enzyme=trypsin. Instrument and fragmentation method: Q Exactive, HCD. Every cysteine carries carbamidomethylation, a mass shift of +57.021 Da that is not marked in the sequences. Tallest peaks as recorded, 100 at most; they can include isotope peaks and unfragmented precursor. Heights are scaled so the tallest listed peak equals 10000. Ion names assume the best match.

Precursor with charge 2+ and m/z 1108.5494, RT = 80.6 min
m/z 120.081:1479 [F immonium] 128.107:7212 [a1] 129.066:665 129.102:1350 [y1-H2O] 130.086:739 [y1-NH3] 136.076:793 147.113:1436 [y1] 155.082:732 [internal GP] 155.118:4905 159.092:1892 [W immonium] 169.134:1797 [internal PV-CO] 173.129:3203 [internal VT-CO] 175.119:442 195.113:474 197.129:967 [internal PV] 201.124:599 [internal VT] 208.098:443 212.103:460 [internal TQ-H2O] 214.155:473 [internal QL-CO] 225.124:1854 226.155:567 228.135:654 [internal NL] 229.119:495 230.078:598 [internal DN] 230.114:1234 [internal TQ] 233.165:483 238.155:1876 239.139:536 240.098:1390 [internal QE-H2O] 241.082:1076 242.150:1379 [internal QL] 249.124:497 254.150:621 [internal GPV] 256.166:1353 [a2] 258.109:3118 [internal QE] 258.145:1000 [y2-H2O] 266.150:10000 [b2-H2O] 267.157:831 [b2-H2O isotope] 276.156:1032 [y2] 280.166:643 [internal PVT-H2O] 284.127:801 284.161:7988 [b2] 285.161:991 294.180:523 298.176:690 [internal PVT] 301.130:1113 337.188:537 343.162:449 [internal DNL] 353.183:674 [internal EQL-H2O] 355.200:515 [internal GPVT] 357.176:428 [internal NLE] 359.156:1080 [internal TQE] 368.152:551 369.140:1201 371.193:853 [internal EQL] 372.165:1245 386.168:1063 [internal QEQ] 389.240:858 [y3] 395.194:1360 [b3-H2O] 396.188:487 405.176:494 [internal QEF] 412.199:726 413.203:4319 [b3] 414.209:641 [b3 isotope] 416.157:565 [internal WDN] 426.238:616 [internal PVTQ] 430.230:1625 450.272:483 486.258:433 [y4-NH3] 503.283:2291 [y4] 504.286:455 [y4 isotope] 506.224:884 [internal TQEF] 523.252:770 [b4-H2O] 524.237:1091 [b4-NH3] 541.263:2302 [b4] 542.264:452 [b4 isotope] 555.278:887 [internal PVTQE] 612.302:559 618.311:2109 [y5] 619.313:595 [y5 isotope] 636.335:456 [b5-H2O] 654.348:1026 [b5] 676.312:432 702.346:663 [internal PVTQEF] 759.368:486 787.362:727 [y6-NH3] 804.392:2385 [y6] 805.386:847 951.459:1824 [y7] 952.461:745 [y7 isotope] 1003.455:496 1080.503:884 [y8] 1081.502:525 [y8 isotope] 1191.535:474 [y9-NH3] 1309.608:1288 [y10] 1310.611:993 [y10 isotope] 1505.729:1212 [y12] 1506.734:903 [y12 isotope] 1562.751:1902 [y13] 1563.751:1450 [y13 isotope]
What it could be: {"[Acetyl]-LQEQLGPVTQEFWDNLEK": "40%", "other": "60%"}
Observed mass: 2215.084 Da